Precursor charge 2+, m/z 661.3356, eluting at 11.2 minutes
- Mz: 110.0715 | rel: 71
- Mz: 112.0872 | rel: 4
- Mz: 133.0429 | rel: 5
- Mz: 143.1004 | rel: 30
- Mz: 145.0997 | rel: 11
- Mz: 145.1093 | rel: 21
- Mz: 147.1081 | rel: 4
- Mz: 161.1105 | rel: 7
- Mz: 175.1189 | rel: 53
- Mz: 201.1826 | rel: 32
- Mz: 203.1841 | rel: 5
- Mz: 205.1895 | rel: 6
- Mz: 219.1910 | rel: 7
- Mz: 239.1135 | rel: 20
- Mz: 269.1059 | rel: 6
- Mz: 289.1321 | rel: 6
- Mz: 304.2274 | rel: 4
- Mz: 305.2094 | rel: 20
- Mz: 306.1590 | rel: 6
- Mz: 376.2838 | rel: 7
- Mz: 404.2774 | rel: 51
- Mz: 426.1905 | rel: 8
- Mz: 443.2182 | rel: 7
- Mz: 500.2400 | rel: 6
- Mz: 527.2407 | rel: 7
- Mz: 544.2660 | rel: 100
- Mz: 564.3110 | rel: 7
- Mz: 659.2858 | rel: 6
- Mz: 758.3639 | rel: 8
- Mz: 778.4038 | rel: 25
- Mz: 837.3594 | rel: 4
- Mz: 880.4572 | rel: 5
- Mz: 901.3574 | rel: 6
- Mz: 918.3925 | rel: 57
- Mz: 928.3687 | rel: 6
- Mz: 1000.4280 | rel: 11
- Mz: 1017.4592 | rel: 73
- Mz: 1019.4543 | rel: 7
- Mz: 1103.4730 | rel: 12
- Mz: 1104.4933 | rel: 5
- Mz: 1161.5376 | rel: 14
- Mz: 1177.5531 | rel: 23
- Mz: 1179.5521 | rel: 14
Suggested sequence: [+304.2054]-VC[+57.0215]VDTHMR
Certainty: 99%
Chemical formula: C47[13C]7H92N17[15N]O16S2 | Calculated monoisotopic mass: 1320.6585 Da | Precursor error: -1.4 ppm | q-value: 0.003 | Observed mass: 1320.657 Da | Order not shown by the fragments: none
Fragment annotation:
110.0715: imm(H)
112.0872: imm(R-NH3)
133.0429: imm(C(cam))
175.1189: y1
239.1135: int. TH
269.1059: int. HM
289.1321: y2-NH3
306.1590: y2
376.2838: a1
404.2774: b1
426.1905: y3-NH3
443.2182: y3
527.2407: y4-NH3
544.2660: y4
564.3110: b2
659.2858: y5
758.3639: y6
778.4038: b4
901.3574: y7-NH3
918.3925: y7

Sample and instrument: Enzyme: trypsin. Spectra from Q Exactive.